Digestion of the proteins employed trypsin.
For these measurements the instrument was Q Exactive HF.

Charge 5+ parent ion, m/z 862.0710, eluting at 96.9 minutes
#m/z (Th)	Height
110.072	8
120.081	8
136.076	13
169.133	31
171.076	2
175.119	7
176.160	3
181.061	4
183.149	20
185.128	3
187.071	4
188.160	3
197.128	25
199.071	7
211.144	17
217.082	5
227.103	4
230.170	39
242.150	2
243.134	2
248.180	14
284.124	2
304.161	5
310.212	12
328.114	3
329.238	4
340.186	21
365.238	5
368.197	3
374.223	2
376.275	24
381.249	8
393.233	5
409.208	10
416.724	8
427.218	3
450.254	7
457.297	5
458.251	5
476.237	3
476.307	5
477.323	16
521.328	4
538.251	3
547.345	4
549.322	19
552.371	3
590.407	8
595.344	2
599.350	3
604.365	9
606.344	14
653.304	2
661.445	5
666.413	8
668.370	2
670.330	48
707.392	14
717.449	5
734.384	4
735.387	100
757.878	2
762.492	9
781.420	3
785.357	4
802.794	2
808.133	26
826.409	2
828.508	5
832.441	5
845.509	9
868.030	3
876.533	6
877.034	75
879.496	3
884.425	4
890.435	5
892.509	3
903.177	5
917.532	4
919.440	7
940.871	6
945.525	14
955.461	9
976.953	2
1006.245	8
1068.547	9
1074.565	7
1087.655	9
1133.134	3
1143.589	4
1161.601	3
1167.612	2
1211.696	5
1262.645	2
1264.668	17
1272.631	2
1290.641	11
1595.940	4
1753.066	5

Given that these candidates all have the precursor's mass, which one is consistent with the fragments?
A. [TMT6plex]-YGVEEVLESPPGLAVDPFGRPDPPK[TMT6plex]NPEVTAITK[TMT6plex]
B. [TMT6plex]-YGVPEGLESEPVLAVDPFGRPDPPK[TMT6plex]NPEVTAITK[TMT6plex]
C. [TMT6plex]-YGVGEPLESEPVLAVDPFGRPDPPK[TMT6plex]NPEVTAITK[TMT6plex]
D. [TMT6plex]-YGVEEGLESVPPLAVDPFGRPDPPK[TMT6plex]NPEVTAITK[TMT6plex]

[TMT6plex]-YGVGEPLESEPVLAVDPFGRPDPPK[TMT6plex]NPEVTAITK[TMT6plex] (C). In terms of matched b and y ions, the counts are 17 for A, 23 for B, 25 for C and 17 for D.

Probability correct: 99%
Assigned peaks: 735.39 (b5), 877.03 (y12^2+), 670.33 (internal PFGRPD), 230.17 (tag ion), 169.13 (internal PV-28), 808.13 (y18^3+), 197.13 (internal PV), 376.28 (y1), 340.19 (internal EPL), 183.15 (internal PL-28), 549.32 (b3), 211.14 (internal PL), 477.32 (y2), 707.39 (a5), 606.34 (b4), 945.53 (b7), 136.08 (imm Y), 310.21 (internal PVL), 1290.64 (b10), 762.49 (y5), 1087.66 (y8), 120.08 (imm F), 381.25 (internal PVLA), 1006.25 (y24^3+), 666.41 (internal PPK[TMT6plex]N), 590.41 (y3), 1074.57 (b8), 450.25 (b2), 199.07 (internal ES-18), 940.87 (y22^3+), 828.51 (y11^2+), 661.45 (y4), 393.23 (b1), 832.44 (b6), 903.18 (y21^3+), 458.25 (internal PFGR), 365.24 (a1), 1211.70 (y18^2+), 1753.07 (y12), 217.08 (internal ES), 227.10 (internal EP), 1143.59 (b9-18), 187.07 (internal GE), 917.53 (a7), 521.33 (a3), 1161.60 (b9), 892.51 (internal PPK[TMT6plex]NPE), 185.13 (internal LA), 879.50 (y20^3+), 868.03 (y12-18^2+), 427.22 (internal PLES), 552.37 (internal PPK[TMT6plex]), 595.34 (internal PVLAVD), 284.12 (internal GEP), 243.13 (internal LE), 1262.65 (a10), 1272.63 (b10-18)